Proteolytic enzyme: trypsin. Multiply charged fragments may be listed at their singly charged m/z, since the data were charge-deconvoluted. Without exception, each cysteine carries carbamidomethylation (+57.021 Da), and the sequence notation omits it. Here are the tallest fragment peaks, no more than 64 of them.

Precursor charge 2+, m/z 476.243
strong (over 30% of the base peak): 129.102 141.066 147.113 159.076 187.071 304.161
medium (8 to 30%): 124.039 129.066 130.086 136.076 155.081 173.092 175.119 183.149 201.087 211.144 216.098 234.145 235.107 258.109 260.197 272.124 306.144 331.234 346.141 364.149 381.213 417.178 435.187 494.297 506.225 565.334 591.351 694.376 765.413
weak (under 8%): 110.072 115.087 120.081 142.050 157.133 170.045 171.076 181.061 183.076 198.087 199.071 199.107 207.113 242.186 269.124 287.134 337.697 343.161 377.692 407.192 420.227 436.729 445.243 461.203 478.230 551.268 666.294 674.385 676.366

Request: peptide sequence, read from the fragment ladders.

Precursor record: m/z 476.243 | charge 2+ | neutral mass 950.471 Da.

y ladder (C-terminus first), start = water + proton (19.018):
y1 147.113: +128.095 = K
y2 260.197: +113.084 = L/I
y3 331.234: +71.037 = A
y4 494.297: +163.063 = Y
y5 565.334: +71.037 = A
y6 694.376: +129.042 = E
y7 765.413: +71.037 = A
Remainder from the last y ion to MH+: 186.07 = a gap, perhaps W, or A + D, or E + G

For the b series, read from the N-terminus and start from a proton (1.007):
b(n) 187.071: +186.064 = a gap, perhaps W, or A + D, or E + G
b(n) 258.109: +71.038 = A

These singly charged ions give only part of the sequence: (186.064 Da)AEAYALK. Leu and Ile weigh the same, so both are written L.

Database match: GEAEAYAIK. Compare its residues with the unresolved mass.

186.064 Da is GE, whose residues add up to 186.064.
Its calculated mass is 950.471 Da, and the precursor gives 950.471.

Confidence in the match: firm
Marked peaks: {"129.102": "y1-H2O", "130.086": "y1-NH3", "136.076": "imm. Y", "147.113": "y1", "159.076": "a2", "187.071": "b2", "242.186": "y2-H2O", "258.109": "b3", "260.197": "y2", "272.124": "int AEA", "306.144": "int AYA", "331.234": "y3", "346.141": "int EAY-H2O", "364.149": "int EAY", "435.187": "int AEAY", "494.297": "y4", "565.334": "y5", "676.366": "y6-H2O", "694.376": "y6", "765.413": "y7"}